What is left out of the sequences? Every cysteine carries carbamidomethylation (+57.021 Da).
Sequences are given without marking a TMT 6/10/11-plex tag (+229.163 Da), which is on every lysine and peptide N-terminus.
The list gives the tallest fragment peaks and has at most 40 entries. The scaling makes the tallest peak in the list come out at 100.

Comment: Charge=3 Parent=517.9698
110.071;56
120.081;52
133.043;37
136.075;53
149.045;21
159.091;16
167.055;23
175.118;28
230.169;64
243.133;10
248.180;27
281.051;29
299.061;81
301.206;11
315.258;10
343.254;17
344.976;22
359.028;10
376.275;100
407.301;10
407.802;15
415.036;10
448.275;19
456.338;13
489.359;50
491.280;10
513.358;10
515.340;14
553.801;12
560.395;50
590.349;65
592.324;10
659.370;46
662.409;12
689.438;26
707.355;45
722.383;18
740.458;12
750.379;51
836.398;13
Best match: AFAACLEAIK [very high]
Mods: only the fixed ones | Formula: C65[13C]8H120N14[15N]2O18S | Error: -1.3 ppm | Matched intensity: 46% | Bonds covered: 8 of 9 | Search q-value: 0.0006 | Protein: Formimidoyltransferase-cyclodeaminase (Ftcd, Q91XD4) | Precursor neutral mass: 1550.888 Da | Order taken from the database: none
Fragment matches:
F immonium: 120.081
C(cam) immonium: 133.043
intact tag: 230.169
b1: 301.206
y1: 376.275
b2: 448.275
y2: 489.359
y3: 560.395
b4: 590.349
y4: 689.438
a5: 722.383
b5: 750.379

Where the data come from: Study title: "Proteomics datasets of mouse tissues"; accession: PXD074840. In terms of species, the sample is from Mus musculus. Sample conditions: strain: C57BL/6N; sex: male and female mixed in TMT set. Digestion enzyme: trypsin. Which instrument and fragmentation? Orbitrap Exploris 240 and HCD.